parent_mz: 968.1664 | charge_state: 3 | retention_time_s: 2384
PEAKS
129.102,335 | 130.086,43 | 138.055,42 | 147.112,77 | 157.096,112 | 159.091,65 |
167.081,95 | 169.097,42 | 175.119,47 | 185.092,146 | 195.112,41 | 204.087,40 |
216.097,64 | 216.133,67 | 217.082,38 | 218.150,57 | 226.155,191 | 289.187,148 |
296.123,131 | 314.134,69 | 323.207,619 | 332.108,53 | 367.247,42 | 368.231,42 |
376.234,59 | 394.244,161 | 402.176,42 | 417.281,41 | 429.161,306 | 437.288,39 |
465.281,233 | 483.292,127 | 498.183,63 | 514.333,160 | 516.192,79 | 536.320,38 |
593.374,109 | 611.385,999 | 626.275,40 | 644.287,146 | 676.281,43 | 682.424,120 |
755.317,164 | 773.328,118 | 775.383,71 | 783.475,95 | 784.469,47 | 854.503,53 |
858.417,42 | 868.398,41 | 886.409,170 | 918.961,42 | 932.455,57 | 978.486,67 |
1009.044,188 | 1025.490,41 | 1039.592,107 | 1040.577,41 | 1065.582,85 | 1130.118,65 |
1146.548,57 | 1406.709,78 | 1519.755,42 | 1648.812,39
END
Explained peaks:
147.112,y1 +K
218.150,y2 +A
289.187,y3 +A
417.281,y4 +K
514.333,y5 +P
611.385,y6 +P
682.424,y7 +A
783.475,y8 +T
854.503,y9 +A
1039.592,y11 +AN
1009.044,y20++
1065.582,y21++ +L
185.092,b2 +PS
314.134,b3 +E
429.161,b4 +D
516.192,b5 +S
644.287,b6 +K
773.328,b7 +E
886.409,b8 +L
932.455,b17++
1146.548,b22++
129.102,y1-H2O
130.086,y1-NH3
167.081,b2-H2O
296.123,b3-H2O
498.183,b5-H2O
626.275,b6-H2O
755.317,b7-H2O
868.398,b8-H2O
157.096,a2
858.417,a8
169.097,int(PA)
195.112,int(PP)
216.133,int(SK)
217.082,int(SE)
226.155,int(PK)
323.207,int(PPK)
332.108,int(SED)
367.247,int(PLR)
368.231,int(PKAA)
394.244,int(APPK)
465.281,int(PPKAA)
Proposed sequence: PSEDSKELPLRPAEAQDANATAPPKAAK
Match confidence: near certain, 99%
Mods: none
Share of listed intensity explained: 82%
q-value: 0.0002
Measured neutral mass: 2901.477 Da
Order not fixed by the main ion series: P1-S2, P9-D17, A18-N19

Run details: Conditions of this sample: material: conidial surface peptides (trypsin shaving); medium: potato dextrose agar. The peptides come from proteins digested with trypsin. The mass spectrometer used for acquisition was Q Exactive HF.